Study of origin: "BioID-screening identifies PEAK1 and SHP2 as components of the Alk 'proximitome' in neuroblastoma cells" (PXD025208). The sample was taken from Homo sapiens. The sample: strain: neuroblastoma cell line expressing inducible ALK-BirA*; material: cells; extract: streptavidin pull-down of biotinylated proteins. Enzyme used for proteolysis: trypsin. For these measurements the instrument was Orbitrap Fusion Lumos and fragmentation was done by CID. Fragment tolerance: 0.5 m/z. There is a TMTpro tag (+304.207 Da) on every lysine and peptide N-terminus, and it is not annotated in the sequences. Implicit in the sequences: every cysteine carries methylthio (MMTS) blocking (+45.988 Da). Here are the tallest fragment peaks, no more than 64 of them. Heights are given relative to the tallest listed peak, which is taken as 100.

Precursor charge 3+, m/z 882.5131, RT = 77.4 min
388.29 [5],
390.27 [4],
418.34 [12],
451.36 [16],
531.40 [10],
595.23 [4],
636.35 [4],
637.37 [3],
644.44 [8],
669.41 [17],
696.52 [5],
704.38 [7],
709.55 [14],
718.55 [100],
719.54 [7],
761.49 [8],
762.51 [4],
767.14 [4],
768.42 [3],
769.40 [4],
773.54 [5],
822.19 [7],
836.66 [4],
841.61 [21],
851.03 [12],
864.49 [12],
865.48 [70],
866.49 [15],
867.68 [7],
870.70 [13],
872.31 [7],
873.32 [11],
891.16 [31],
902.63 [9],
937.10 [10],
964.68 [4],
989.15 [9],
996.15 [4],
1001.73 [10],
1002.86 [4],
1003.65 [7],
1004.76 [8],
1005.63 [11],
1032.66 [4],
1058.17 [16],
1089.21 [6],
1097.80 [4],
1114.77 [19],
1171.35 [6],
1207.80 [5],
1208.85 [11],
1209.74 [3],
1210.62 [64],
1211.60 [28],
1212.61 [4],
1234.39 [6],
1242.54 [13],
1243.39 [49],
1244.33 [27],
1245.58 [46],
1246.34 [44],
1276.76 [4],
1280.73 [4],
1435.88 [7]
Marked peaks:
ion	m/z
y1	451.36
y3	669.41
y4	768.42
y5	865.48
y6	964.68
y8	1210.62
y9²⁺	822.19
y11²⁺	937.10
y12²⁺	1001.73
y13²⁺	1058.17
y14²⁺	1114.77
b1	418.34
b2	531.40
b3	644.44
b4	773.54
b5	902.63
b6	1003.65
b7	1435.88
b7²⁺	718.55
b8²⁺	767.14
b9²⁺	841.61
b10²⁺	891.16
b12²⁺	989.15
b13²⁺	1032.66
b7-H2O²⁺	709.55
b14-H2O²⁺	1089.21
a1	390.27
y5 M+1	866.49
y8 M+1	1211.60
Suggested sequence: LIIEETKPCVPVSMK (near certain, 99%)
Mods: only the fixed ones
Matched intensity: 59%
Backbone bonds with an ion: 14 of 14
Organism: Homo sapiens
Observed mass: 2644.517 Da